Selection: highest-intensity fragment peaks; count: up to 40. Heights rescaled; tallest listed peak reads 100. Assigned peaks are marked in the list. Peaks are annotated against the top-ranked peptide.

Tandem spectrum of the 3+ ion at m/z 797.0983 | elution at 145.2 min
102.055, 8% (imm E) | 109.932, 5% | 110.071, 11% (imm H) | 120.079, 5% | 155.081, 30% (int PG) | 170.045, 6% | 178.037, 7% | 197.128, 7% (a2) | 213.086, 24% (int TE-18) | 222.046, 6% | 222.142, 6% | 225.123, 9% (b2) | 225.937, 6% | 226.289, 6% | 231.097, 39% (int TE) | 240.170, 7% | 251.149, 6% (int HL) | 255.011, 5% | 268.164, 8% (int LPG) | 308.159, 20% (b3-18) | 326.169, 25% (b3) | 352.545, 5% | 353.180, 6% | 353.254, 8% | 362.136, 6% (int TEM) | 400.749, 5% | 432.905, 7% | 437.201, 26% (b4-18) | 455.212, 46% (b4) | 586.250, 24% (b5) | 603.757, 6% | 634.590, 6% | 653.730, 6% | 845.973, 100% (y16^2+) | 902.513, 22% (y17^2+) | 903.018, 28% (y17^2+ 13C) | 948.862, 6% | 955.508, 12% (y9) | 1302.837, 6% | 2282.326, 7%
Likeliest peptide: (pyro)-QITEMLPGILNQLGAESLTHLK 90%
Mods: cyclisation to pyroglutamate on the N-terminus; Cleavages seen: 6 of 21; Protein match: Transcription factor BTF3 (bma-icd-1, A0A0J9XWM6); Location: 96-117; Species: Brugia malayi; Stretches of unproven order: Q1-I2, P7-L13, G14-K22

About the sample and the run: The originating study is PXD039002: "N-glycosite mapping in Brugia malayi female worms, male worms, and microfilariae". Sample organism: Brugia malayi. The sample: material: whole worms; time: adult female; treatment: PNGase F deglycosylation in 18O water; extract: total tryptic peptides (no enrichment). Proteins were cut into peptides with trypsin. Instrument = Q Exactive; fragmentation = HCD.